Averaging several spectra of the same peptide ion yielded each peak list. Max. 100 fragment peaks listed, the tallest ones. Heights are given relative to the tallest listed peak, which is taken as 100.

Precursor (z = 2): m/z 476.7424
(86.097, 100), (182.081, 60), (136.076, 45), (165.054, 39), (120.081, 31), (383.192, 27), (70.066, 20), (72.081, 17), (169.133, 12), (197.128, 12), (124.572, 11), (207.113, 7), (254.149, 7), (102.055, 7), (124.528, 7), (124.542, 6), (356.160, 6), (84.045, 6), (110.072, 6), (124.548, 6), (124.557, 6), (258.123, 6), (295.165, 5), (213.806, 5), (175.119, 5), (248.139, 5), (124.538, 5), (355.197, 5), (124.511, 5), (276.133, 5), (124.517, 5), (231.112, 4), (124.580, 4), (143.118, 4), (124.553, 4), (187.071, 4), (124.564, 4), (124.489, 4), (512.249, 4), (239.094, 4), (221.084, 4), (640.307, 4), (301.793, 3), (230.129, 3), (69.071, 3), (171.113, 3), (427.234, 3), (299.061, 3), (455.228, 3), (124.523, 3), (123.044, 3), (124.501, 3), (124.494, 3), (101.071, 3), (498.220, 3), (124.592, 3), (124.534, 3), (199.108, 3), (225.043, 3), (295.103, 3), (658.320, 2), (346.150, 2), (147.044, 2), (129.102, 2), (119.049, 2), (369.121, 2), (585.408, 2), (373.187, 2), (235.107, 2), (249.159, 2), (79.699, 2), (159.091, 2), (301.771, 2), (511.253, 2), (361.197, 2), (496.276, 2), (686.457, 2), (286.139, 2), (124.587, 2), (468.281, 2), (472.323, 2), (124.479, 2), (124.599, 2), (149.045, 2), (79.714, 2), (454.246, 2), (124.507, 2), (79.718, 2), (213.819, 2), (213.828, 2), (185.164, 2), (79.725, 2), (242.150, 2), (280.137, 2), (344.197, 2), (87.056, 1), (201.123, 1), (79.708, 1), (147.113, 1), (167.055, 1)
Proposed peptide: QFPVGEIY - 0.98
Monoisotopic mass: 951.4702 Da
Explained intensity: 60%
Cleavages seen: 4 of 7
Species: Escherichia coli
Order taken from the database: Q1-F2, V4-E6
Assigned peaks:
182.08 → y1
295.17 → y2
276.13 → b2
373.19 → b3
658.32 → b6
258.12 → b2-H2O
356.16 → b3-NH3
454.25 → b4-H2O
455.23 → b4-NH3
512.25 → b5-NH3
640.31 → b6-H2O
101.07 → a1
248.14 → a2
169.13 → internal-PV-CO
187.07 → internal-GE
197.13 → internal-PV
254.15 → internal-PVG
286.14 → internal-VGE
344.20 → internal-FPV
383.19 → internal-PVGE
496.28 → internal-PVGEI
70.07 → P immonium
72.08 → V immonium
84.05 → E-H2O immonium
86.10 → L/I immonium
102.06 → E immonium
120.08 → F immonium
136.08 → Y immonium

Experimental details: Sampled organism(s): Escherichia coli. Fragmentation | HCD.